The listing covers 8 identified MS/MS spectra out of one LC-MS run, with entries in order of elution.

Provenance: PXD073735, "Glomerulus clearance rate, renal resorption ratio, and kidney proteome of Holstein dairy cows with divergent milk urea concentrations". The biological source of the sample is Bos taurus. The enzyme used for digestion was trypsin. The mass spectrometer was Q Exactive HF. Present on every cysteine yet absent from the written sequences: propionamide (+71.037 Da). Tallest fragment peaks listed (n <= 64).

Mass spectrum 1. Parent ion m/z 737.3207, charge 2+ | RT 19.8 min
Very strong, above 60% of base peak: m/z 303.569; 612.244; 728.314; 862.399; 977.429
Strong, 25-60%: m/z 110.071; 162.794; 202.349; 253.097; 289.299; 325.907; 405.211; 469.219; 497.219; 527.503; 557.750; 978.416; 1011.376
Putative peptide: (pyro)-QTFHDGSQGQTER
Reliability: 0.90
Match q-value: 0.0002 | Source protein: Sialate O-acetylesterase (SIAE, F1N0F2) | Position in protein: 441-453 | Protein's organism: Bos taurus
Peak assignments: y3 +TER at 405.21, y8 at 862.40, y9 +D at 977.43, y10 2+ +H at 557.75, b4 at 497.22, b5 +D at 612.24, a4 at 469.22, parent-H2O 2+ at 728.31, imm. H at 110.07

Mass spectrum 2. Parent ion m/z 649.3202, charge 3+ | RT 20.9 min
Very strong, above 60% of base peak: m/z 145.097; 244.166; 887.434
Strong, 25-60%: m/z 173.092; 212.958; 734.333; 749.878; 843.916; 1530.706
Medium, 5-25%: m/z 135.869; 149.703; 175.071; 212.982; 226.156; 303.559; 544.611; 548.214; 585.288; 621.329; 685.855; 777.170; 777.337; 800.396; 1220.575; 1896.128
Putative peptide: TASSTQESGRPEAGETIPK
Reliability: 0.90
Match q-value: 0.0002 | Source protein: Chromosome 23 C6orf47 homolog (C23H6orf47, A0AAA9SWL7) | Position in protein: 95-113 | Protein's organism: Bos taurus
Peak assignments: y2 +PK at 244.17, y12 2+ at 621.33, y13 2+ +E at 685.86, y14 2+ +Q at 749.88, y15 2+ +T at 800.40, y16 2+ +S at 843.92, y17 2+ +S at 887.43, b2 +TA at 173.09, y2-H2O at 226.16, a2 at 145.10, internal-SS at 175.07

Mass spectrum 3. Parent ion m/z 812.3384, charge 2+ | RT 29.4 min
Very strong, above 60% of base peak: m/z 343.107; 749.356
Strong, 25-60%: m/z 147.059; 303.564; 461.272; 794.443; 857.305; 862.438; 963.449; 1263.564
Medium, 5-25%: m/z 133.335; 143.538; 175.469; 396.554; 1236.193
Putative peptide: EGCGDDNICNSNLK
Reliability: 0.90
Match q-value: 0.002 | Source protein: Integrin alpha-6 (ITGA6, E1BFQ6) | Position in protein: 663-676 | Protein's organism: Bos taurus
Peak assignments: y4 at 461.27, y6 +CN at 749.36, y7 +I at 862.44, y11 at 1263.56, b3-H2O at 343.11, b8-H2O at 857.31

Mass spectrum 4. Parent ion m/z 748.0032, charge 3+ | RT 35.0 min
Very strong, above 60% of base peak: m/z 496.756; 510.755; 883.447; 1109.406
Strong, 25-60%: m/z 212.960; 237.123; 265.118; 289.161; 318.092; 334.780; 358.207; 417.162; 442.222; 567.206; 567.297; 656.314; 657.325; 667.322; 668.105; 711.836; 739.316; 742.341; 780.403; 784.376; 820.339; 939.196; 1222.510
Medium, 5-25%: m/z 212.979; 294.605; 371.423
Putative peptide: LCRPDQVHICDGSEEENR
Reliability: 0.90
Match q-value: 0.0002 | Source protein: Phosphoenolpyruvate carboxykinase, cytosolic [GTP] (PCK1, Q8HYZ4) | Position in protein: 37-54 | Protein's organism: Bos taurus
Peak assignments: y2 +NR at 289.16, y7 at 820.34, y9 +CD at 1109.41, y10 +I at 1222.51, b5 at 656.31, b6 +Q at 784.38, b7 +V at 883.45, b7 2+ at 442.22, b8 2+ +H at 510.76, b9 2+ +I at 567.30, b11 2+ +CD at 711.84, y4-H2O 2+ at 265.12, parent-NH3 3+ at 742.34

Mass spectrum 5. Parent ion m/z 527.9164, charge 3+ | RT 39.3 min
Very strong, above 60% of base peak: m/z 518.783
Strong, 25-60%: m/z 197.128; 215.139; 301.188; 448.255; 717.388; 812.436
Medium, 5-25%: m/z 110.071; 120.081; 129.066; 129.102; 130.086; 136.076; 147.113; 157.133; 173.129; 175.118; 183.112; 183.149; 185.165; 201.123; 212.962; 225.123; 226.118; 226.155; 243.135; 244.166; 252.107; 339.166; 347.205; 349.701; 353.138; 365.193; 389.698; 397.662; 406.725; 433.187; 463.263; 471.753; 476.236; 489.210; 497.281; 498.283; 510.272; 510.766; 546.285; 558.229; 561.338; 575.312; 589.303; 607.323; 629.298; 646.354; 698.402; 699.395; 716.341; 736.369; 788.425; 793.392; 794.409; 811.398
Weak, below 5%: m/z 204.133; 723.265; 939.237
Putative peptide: CSGVASM(ox)AAAAVETAR
Reliability: 0.90
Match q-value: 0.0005 | Source protein: Nicotinate-nucleotide pyrophosphorylase [carboxylating] (QPRT, Q3T063) | Position in protein: 111-126 | Protein's organism: Bos taurus
Peak assignments: y1 +R at 175.12, y3 +TA at 347.21, y5 +VE at 575.31, y6 +A at 646.35, y7 +A at 717.39, y8 +A at 788.43, b5 at 489.21, b6-H2O at 558.23

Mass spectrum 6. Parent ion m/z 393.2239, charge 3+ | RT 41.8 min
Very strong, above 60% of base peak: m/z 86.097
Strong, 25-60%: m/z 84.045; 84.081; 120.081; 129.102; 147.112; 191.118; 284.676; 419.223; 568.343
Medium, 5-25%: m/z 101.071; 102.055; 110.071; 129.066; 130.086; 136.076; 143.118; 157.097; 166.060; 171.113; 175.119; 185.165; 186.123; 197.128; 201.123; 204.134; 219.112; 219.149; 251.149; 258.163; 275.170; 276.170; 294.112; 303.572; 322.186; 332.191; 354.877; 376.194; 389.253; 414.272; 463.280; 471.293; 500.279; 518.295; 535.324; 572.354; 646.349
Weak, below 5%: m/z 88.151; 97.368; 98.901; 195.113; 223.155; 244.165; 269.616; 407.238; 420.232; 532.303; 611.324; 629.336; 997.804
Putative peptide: KFLEQLSGAGK
Reliability: 0.99
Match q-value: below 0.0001 | Source protein: ATP-dependent 6-phosphofructokinase (PFKP, E1BCW3) | Position in protein: 134-144 | Protein's organism: Bos taurus
Peak assignments: y1 +K at 147.11, y2 +G at 204.13, y3 +A at 275.17, y4 +G at 332.19, y5 +S at 419.22, y6 +L at 532.30, b2 +KF at 276.17, b3 +L at 389.25, b4 +E at 518.30, b5 +Q at 646.35, y1-H2O at 129.10, y1-NH3 at 130.09, b3-H2O 2+ at 186.12, imm. E-H2O at 84.05, imm. K-NH3 at 84.08, imm. L/I at 86.10, imm. Q at 101.07, imm. E at 102.06, imm. F at 120.08

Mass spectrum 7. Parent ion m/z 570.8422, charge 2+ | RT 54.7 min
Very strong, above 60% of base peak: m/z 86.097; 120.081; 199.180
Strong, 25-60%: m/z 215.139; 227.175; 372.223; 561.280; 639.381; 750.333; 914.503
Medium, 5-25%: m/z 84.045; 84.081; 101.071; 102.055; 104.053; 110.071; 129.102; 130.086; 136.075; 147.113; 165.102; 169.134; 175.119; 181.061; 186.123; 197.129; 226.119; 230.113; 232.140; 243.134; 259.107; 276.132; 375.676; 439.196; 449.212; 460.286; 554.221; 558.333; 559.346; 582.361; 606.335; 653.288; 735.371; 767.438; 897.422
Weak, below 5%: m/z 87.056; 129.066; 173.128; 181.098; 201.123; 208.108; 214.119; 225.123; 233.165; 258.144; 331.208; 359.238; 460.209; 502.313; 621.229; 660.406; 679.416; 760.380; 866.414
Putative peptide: LIFQGPLPQK
Reliability: 0.99
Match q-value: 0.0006 | Source protein: Sialate O-acetylesterase (SIAE, F1N0F2) | Position in protein: 540-549 | Protein's organism: Bos taurus
Peak assignments: y1 +K at 147.11, y3 +PQ at 372.22, y5 +PL at 582.36, y6 +G at 639.38, y7 +Q at 767.44, y8 +F at 914.50, b2 +LI at 227.18, y1-H2O at 129.10, y1-NH3 at 130.09, y2-NH3 at 258.14, a2 at 199.18, internal-PQ at 226.12, internal-FQ at 276.13, imm. Q-NH3 at 84.05, imm. K-NH3 at 84.08, imm. L/I at 86.10, imm. Q at 101.07, imm. F at 120.08

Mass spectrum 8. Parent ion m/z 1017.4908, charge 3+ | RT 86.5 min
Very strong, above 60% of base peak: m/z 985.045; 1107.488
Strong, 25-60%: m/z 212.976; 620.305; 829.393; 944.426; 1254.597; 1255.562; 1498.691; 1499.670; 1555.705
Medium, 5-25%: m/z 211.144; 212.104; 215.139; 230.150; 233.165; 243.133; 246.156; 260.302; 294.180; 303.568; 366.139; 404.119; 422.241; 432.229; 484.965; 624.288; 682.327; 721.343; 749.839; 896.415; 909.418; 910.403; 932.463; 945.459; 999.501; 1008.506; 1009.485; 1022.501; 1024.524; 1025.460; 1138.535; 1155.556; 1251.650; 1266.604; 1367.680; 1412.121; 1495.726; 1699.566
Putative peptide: TKPPVQEMVDELQGPFFYDFSYWAR
Reliability: 0.90
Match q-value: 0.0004 | Source protein: Uncharacterized protein (LOC515570, F1MF76) | Position in protein: 734-758 | Protein's organism: Bos taurus
Peak assignments: y2 +AR at 246.16, y3 +W at 432.23, y5 +SY at 682.33, y6 +F at 829.39, y7 +D at 944.43, y8 +Y at 1107.49, y11 +PFF at 1498.69, y11 2+ at 749.84, y12 +G at 1555.71, b2 +TK at 230.15, b11 at 1254.60, b12 +L at 1367.68, b13 +Q at 1495.73, y20-H2O 2+ at 1255.56, internal-EL-CO at 215.14, internal-EL at 243.13, internal-PPV at 294.18, internal-PPVQ at 422.24